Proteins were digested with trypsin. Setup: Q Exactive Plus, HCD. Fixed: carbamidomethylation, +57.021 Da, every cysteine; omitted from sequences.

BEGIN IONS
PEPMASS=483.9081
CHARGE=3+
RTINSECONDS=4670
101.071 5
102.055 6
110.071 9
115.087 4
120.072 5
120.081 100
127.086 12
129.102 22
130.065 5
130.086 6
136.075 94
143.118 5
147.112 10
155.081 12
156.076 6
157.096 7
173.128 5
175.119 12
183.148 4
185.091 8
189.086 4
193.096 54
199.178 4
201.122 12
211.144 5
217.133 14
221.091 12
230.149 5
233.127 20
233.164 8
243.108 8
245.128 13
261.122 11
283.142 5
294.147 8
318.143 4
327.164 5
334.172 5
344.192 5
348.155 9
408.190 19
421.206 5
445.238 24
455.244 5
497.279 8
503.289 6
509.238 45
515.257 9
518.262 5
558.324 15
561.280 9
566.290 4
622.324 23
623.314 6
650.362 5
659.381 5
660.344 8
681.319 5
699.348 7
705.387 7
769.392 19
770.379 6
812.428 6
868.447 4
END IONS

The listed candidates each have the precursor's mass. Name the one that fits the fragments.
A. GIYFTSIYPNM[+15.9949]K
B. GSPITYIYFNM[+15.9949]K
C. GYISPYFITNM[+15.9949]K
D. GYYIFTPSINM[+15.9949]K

Option C. The counts of b and y ions that match are 4 for A, 3 for B, 12 for C and 4 for D.

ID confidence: high, 99%
Ions assigned: {"147.112": "y1", "294.147": "y2", "408.190": "y3", "509.238": "y4", "622.324": "y5", "769.392": "y6", "515.257": "y8++", "221.091": "b2", "334.172": "b3", "421.206": "b4", "518.262": "b5", "681.319": "b6", "129.102": "y1-H2O", "130.086": "y1-NH3", "230.149": "y2-CH4SO", "344.192": "y3-CH4SO", "445.238": "y4-CH4SO", "558.324": "y5-CH4SO", "705.387": "y6-CH4SO", "868.447": "y7-CH4SO", "193.096": "a2", "157.096": "int. SP-CO", "173.128": "int. IS-CO", "185.091": "int. SP", "201.122": "int. IS", "233.127": "int. PY-CO", "261.122": "int. PY", "348.155": "int. SPY", "120.081": "imm F", "136.075": "imm Y"}